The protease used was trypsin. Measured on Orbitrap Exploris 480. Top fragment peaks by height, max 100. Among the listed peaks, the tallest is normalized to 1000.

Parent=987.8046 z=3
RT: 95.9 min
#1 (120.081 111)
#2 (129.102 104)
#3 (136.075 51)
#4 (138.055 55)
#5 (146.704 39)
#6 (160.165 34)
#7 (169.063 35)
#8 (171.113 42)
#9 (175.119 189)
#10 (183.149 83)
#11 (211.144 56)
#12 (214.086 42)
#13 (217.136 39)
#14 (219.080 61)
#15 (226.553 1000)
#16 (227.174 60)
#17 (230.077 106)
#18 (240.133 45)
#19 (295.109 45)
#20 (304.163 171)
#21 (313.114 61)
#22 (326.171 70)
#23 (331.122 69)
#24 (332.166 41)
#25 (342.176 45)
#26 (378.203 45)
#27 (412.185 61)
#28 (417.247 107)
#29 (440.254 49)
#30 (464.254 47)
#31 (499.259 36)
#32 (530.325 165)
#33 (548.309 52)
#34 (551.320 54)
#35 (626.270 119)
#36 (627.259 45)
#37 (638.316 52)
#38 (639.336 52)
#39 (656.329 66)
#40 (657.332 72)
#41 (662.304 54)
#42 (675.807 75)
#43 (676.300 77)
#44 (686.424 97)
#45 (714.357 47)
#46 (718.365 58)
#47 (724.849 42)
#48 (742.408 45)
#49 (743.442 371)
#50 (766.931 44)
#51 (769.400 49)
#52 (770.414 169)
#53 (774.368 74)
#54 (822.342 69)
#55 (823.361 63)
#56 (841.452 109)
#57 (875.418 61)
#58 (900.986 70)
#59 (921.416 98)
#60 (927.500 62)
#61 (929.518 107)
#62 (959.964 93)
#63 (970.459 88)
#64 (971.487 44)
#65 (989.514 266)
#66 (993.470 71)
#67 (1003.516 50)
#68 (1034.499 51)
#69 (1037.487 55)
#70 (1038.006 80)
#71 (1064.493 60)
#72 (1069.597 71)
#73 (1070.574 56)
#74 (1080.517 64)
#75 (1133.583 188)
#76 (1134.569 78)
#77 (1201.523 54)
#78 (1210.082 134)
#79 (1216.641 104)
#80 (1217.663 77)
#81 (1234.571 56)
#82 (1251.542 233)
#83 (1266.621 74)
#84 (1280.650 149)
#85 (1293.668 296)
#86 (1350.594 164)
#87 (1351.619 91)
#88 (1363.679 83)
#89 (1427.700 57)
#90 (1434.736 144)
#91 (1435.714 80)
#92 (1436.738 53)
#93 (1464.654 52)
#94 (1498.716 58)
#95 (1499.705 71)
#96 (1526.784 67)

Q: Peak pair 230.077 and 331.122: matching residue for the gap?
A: Observed 101.045, residue mass 101.048, matched to threonine (T).

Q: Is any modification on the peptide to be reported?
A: No, there is none to report.

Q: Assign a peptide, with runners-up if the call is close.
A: NDTVSKETSSSDVIAMFMSWGGTLIER
Confidence: high

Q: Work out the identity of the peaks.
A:
b12 1251.542
y1 175.119
y2 304.163
y4 530.325
b13 1350.594
b12^2 626.270
imm(F) 120.081
y3 417.247
b2 230.077
b13^2 675.807
y23^2 1266.621
b7 774.368
b3 331.122
b3-18 313.114
b8 875.418
b4-18 412.185
y13 1498.716
y12 1427.700
y12^2 714.357

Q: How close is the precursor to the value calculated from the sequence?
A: m/z calculated: 987.8038. Resulting error: +0.8 ppm.

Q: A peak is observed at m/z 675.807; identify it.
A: The signal at m/z 675.807 corresponds to b13^2, namely the first 13 residues (NDTVSKETSSSDV), charge 2+.